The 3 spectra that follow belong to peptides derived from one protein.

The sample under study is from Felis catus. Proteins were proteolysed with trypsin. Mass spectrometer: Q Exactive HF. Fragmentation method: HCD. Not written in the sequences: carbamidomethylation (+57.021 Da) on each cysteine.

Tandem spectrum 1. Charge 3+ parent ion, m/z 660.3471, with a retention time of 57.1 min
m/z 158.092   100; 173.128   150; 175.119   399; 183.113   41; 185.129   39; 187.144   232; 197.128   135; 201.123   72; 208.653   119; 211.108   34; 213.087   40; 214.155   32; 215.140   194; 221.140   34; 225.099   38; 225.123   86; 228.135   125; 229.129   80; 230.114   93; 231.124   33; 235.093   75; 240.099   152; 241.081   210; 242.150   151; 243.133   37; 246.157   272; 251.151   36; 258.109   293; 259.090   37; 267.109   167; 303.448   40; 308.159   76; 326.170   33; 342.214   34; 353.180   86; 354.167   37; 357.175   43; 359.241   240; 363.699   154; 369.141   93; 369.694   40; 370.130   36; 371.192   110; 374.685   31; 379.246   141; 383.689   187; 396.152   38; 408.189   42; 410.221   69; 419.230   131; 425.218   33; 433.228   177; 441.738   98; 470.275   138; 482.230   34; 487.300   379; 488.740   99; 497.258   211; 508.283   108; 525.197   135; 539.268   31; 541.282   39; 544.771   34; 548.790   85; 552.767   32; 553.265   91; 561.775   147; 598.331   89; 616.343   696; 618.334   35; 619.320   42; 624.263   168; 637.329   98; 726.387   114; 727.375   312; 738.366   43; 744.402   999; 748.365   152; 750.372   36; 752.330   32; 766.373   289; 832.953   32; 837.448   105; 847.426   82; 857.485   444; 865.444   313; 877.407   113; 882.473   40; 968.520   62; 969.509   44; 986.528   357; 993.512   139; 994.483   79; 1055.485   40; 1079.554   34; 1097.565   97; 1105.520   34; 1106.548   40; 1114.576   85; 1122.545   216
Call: KIHEEEVQELQEQLAR [99%]
Ions assigned: 744.402 is y(6), 616.343 is y(5), 857.485 is y(7), 175.119 is y(1), 487.300 is y(4), 986.528 is y(8), 865.444 is b(7), 727.375 is y(6)-NH3, 258.109 is int(QE), 766.373 is b(6), 246.157 is y(2), 359.241 is y(3), 1122.545 is b(9), 497.258 is b(8)++, 215.140 is int(EL-CO), 383.689 is b(6)++, 433.228 is b(7)++, 267.109 is int(HE), 363.699 is y(6)-H2O++, 748.365 is b(6)-H2O, 240.099 is int(QE-H2O), 242.150 is int(LQ), 561.775 is b(9)++, 379.246 is b(3), 470.275 is y(4)-NH3, 525.197 is int(HEEE), 228.135 is int(VQ), 726.387 is y(6)-H2O, 371.192 is int(QEL), 837.448 is a(7), 158.092 is y(1)-NH3, 488.740 is b(8)-NH3++, 637.329 is b(5), 1097.565 is y(9)-NH3, 230.114 is int(QE-CO), 553.265 is b(9)-NH3++, 598.331 is y(5)-H2O, 225.123 is int(EL-H2O), 353.180 is int(QEL-H2O), 548.790 is y(9)-H2O++, 847.426 is b(7)-H2O, 229.129 is y(2)-NH3, 968.520 is y(8)-H2O, 969.509 is y(8)-NH3, 357.175 is int(EVQ), 619.320 is b(5)-H2O, 185.129 is int(LA), 396.152 is int(HEE), 243.133 is int(EL), 251.151 is int(IH), 342.214 is y(3)-NH3, 1105.520 is b(9)-NH3, 214.155 is int(LQ-CO), 552.767 is b(9)-H2O++, 374.685 is b(6)-H2O++

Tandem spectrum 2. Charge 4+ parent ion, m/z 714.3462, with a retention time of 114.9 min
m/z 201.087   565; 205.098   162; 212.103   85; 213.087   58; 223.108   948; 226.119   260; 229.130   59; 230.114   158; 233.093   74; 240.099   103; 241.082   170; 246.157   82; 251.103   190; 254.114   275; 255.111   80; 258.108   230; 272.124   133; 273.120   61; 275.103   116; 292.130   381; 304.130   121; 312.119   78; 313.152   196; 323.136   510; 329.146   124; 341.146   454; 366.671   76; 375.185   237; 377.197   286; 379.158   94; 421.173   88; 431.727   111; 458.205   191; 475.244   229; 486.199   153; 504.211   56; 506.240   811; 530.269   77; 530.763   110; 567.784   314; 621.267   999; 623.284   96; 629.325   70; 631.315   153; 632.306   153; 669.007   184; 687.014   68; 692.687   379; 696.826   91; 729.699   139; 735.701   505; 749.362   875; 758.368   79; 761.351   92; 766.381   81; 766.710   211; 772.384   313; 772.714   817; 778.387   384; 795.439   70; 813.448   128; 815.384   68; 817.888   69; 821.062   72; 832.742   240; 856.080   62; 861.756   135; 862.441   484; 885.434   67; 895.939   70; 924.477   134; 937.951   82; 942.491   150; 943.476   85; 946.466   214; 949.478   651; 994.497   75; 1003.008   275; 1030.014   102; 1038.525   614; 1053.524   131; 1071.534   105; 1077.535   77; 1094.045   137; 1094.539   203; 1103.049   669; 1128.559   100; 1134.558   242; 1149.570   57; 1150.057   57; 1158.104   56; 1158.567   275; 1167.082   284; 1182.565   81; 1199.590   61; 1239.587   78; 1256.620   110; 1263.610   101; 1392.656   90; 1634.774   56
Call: EAASYQEALTRLEEEGQSLKDEMAR [99%]
Ions assigned: 621.267 is y(5), 223.108 is int(SY-CO), 749.362 is y(6), 506.240 is y(4), 1103.049 is y(19)++, 949.478 is y(8), 1038.525 is y(18)++, 201.087 is b(2), 735.701 is y(19)+++, 862.441 is y(7), 341.146 is b(4)-H2O, 778.387 is y(20)+++, 292.130 is int(YQ), 692.687 is y(18)+++, 567.784 is y(10)++, 377.197 is y(3), 1167.082 is y(20)++, 1158.567 is y(20)-NH3++, 254.114 is b(3)-H2O, 1003.008 is y(17)++, 1134.558 is y(10), 832.742 is y(21)+++, 375.185 is y(6)++, 258.108 is int(QE), 475.244 is y(8)++, 946.466 is y(16)++, 1094.539 is y(19)-NH3++, 251.103 is int(SY), 669.007 is y(17)+++, 230.114 is int(AAS), 631.315 is y(16)+++, 632.306 is y(11)++, 1094.045 is y(19)-H2O++, 861.756 is y(22)+++, 272.124 is b(3), 329.146 is int(QEA), 431.727 is y(7)++, 530.763 is y(9)-NH3++, 240.099 is int(QE-H2O), 1030.014 is y(18)-NH3++, 1263.610 is y(11), 761.351 is y(13)++, 696.826 is y(12)++, 1392.656 is y(12), 421.173 is int(YQE), 212.103 is int(AAS-H2O), 937.951 is y(16)-NH3++, 246.157 is y(2), 255.111 is int(GQS-H2O), 1239.587 is b(22)++, 1077.535 is y(9), 530.269 is y(9)-H2O++, 366.671 is y(6)-NH3++, 994.497 is y(17)-NH3++, 233.093 is int(SY-H2O), 895.939 is y(15)++, 817.888 is y(14)++, 885.434 is y(23)+++, 273.120 is int(GQS), 229.130 is y(2)-NH3, 1634.774 is y(14), 504.211 is b(5)-H2O

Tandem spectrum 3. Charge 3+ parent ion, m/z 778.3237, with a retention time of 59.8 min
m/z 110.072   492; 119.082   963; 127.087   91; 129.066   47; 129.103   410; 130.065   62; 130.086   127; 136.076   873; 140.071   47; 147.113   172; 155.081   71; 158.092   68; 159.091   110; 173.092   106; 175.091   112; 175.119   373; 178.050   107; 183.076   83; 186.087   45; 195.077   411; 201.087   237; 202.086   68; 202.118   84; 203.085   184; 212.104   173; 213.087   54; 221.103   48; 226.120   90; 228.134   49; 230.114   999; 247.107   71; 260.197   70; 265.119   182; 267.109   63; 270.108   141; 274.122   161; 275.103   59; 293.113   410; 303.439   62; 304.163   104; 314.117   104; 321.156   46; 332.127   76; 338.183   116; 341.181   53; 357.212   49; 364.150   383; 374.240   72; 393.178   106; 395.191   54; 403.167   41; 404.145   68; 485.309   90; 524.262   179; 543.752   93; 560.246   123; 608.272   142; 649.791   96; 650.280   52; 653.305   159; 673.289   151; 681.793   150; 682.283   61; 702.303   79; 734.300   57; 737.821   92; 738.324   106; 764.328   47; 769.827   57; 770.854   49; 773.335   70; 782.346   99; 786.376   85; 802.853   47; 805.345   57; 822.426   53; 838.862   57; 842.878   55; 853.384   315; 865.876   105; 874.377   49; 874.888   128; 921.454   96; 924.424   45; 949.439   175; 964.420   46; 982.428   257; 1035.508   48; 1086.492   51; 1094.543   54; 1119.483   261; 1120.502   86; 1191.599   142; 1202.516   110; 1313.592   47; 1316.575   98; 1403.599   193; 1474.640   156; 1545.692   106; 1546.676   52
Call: TQYEAMAASNM[Oxidation]HEAEEWYR [99%]
Ions assigned: 230.114 is b(2), 136.076 is immonium Y, 110.072 is immonium H, 364.150 is int(YEA), 175.119 is y(1), 853.384 is y(6), 1119.483 is y(8), 982.428 is y(7), 1403.599 is y(11)-CH4SO, 524.262 is y(3), 212.104 is b(2)-H2O, 274.122 is int(AMA), 653.305 is y(4), 1474.640 is y(12)-CH4SO, 560.246 is y(8)++, 338.183 is y(2), 159.091 is immonium W, 393.178 is b(3), 738.324 is y(12)-CH4SO++ M+1, 314.117 is int(EAM-H2O), 782.346 is y(5), 1316.575 is y(10)-CH4SO, 737.821 is y(12)-CH4SO++, 202.118 is a(2), 702.303 is y(11)-CH4SO++, 332.127 is int(EAM), 773.335 is y(13)-CH4SO++, 158.092 is y(1)-NH3, 769.827 is y(12)++, 805.345 is y(13)++, 734.300 is y(11)++, 213.087 is b(2)-NH3, 321.156 is y(2)-NH3, 964.420 is y(7)-H2O, 403.167 is int(EAMA)
Probable second peptide in the scan: TREGNDLYHEM[Oxidation]IESGVINLK (3+), giving 147.113 is y(1), 260.197 is y(2), 374.240 is y(3), 673.289 is b(6), 786.376 is b(7), 949.439 is b(8), 1086.492 is b(9)

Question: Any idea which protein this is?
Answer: Glial fibrillary acidic protein (GFAP, A0ABI7WV05).

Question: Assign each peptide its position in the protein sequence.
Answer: KIHEEEVQELQEQLAR (202-217), TQYEAMAASNMHEAEEWYR (240-258), EAASYQEALTRLEEEGQSLKDEMAR (320-344).

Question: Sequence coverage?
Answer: The covered part amounts to 60 of 472 residues (13%).